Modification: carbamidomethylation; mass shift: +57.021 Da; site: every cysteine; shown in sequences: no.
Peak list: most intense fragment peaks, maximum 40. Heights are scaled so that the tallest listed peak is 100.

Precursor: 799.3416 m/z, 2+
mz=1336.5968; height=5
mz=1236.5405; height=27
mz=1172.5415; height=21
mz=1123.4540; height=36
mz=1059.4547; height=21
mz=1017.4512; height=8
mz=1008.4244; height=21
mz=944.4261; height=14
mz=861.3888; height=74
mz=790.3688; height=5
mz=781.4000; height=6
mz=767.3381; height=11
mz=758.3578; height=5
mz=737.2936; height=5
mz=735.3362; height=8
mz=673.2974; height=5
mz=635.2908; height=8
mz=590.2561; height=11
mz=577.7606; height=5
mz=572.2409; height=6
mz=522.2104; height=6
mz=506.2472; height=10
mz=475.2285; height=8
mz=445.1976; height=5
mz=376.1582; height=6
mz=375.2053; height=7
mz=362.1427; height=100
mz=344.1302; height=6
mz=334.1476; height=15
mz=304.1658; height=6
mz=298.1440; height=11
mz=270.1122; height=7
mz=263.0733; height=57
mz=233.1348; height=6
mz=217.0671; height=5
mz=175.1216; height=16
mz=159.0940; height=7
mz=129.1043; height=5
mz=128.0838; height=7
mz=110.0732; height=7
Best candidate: M(+15.99)DVLDM(+15.99)PEEMAER 0.99
PTMs: oxidation on M1 and oxidation on M6
Calculated monoisotopic mass: 1596.6470 Da
Matched intensity: 84%
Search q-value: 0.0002
Neutral mass: 1596.669 Da
What each peak is:
362.1427,b3
861.3888,y7
263.0733,b2
1123.4540,y9
1236.5405,y10
1008.4244,y8
1172.5415,y10-CH4SO
1059.4547,y9-CH4SO
175.1216,y1
334.1476,a3
944.4261,y8-CH4SO
298.1440,b3-CH4SO
767.3381,parent-CH4SO 2+
590.2561,b5
506.2472,y4
635.2908,y5
475.2285,b4
375.2053,y3
376.1582,LDM(+15.99) internal
344.1302,b3-H2O
572.2409,b5-H2O
304.1658,y2
673.2974,b6-CH4SO
737.2936,b6

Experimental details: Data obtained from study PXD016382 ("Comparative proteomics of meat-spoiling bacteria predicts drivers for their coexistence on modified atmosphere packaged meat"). The peptides come from proteins digested with trypsin. Peptides were fragmented with HCD and the spectra were recorded on Q Exactive HF-X.